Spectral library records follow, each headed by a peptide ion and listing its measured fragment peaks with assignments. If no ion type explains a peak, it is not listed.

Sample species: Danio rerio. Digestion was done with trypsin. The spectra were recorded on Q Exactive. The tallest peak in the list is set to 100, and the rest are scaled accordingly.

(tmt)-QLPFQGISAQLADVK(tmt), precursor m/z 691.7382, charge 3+
```text
101.072 / 20 imm Q
230.171 / 88 whole tag
358.229 / 22 b_1
376.277 / 100 y_1
471.314 / 89 b_2
475.345 / 98 y_2
661.407 / 72 y_4
715.435 / 58 b_4
900.516 / 89 b_6
```
Confidence: 99%